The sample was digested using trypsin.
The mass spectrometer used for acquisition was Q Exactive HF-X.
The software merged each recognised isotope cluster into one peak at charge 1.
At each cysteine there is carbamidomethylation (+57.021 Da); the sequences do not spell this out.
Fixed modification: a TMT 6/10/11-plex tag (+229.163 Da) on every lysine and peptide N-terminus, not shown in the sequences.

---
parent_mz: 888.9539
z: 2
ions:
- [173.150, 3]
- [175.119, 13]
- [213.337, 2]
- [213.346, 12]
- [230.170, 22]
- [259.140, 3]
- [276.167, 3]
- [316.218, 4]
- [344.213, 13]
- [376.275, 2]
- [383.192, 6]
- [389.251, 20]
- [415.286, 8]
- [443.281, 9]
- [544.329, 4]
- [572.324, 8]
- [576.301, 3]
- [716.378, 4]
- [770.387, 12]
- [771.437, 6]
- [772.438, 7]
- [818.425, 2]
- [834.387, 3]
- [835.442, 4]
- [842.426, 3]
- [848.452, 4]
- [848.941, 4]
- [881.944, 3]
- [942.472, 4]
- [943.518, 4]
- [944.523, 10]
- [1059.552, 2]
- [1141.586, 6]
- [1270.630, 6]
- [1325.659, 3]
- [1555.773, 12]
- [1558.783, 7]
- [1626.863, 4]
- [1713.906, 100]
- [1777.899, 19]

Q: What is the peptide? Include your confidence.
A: NVEM(ox)DATPGIDLTR
Est. probability: 99%

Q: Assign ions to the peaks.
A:
175.119: y1
230.170: tag ion
259.140: y2-NH3
276.167: y2
316.218: a1
344.213: b1
383.192: PGID internal
389.251: y3
415.286: a2
443.281: b2
544.329: a3
572.324: b3
770.387: b5-CH4SO
771.437: y7
834.387: b5
942.472: b7-CH4SO
943.518: y9
1141.586: y11-CH4SO
1270.630: y12-CH4SO

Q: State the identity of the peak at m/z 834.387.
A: That peak, m/z 834.387, is b5: the first 5 residues (NVEMD), charge 1+.